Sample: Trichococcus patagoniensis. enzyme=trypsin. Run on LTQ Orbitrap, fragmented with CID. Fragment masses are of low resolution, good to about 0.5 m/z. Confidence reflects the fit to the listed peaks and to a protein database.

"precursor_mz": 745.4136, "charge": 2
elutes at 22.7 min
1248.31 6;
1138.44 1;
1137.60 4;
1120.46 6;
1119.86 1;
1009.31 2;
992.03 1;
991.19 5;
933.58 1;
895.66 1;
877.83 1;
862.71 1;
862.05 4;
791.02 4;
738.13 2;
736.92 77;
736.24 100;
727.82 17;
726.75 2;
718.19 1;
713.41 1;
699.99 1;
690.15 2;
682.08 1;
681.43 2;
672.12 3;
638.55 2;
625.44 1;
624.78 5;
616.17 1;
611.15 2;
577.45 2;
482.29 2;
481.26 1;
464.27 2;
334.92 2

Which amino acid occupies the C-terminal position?
Lysine (K)

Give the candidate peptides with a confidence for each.
QIKEEATLLESTK [secure]

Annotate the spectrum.
736.24: p-H2O²⁺, 1120.46: y10, 1248.31: y11, 991.19: y9, 624.78: y11²⁺, 1137.60: b10-H2O, 862.05: y8, 791.02: y7, 1009.31: b9-NH3, 690.15: y6, 992.03: y9 isotope

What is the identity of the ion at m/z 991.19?
Ion: y9. m/z: 991.19. Corresponds to the last 9 residues (EATLLESTK), charge 1+.

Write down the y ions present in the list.
y6, y7, y8, y9, y10 and y11.

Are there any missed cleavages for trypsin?
1 missed, following K3.